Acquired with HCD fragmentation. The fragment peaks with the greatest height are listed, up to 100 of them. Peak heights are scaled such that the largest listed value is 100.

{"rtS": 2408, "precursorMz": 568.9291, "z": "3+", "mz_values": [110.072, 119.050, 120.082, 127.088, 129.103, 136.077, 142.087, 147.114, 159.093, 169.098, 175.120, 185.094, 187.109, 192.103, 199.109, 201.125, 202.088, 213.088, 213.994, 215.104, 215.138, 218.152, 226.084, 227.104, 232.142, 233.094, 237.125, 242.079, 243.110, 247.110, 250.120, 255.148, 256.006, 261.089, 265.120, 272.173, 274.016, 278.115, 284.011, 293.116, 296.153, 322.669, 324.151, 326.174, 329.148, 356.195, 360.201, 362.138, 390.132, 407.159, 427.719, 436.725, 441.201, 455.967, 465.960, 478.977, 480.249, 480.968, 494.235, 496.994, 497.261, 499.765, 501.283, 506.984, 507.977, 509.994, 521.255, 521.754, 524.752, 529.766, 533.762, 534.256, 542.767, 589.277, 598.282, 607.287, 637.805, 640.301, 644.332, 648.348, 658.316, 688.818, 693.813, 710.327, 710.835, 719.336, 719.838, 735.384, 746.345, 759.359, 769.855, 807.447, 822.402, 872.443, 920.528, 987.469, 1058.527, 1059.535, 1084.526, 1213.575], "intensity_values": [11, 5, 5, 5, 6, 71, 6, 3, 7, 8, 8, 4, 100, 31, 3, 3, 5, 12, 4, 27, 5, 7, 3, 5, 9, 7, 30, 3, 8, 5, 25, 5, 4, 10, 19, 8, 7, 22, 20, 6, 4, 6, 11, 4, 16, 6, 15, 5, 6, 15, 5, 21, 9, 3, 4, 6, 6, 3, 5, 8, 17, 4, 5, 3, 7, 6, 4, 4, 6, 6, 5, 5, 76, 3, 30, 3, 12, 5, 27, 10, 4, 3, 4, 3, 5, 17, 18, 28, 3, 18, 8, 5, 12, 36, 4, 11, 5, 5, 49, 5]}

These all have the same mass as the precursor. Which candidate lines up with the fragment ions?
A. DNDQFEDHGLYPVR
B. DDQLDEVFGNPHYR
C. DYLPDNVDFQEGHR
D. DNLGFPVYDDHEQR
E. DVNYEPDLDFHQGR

DVNYEPDLDFHQGR, choice E. b and y ions matched: 1 for A, 1 for B, 3 for C, 1 for D and 18 for E.

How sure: 99%
Identified fragments: [(110.07, "imm(H)"), (120.08, "imm(F)"), (136.08, "imm(Y)"), (175.12, "y1"), (185.09, "int(PD-CO)"), (187.11, "a2"), (199.11, "int(EP-CO)"), (213.09, "int(PD)"), (215.10, "b2"), (227.10, "int(EP)"), (232.14, "y2"), (250.12, "int(NY-CO)"), (265.12, "int(YE-CO)"), (278.12, "int(NY)"), (293.12, "int(YE)"), (322.67, "y5^2+"), (326.17, "int(PDL)"), (329.15, "b3"), (360.20, "y3"), (407.16, "int(NYE)"), (427.72, "y7-H2O^2+"), (436.73, "y7^2+"), (441.20, "int(PDLD)"), (494.24, "y8^2+"), (497.26, "y4"), (533.76, "y9-H2O^2+"), (534.26, "y9-NH3^2+"), (542.77, "y9^2+"), (598.28, "y10-H2O^2+"), (607.29, "y10^2+"), (644.33, "y5"), (688.82, "y11^2+"), (759.36, "y6"), (872.44, "y7"), (987.47, "y8"), (1084.53, "y9"), (1213.58, "y10")]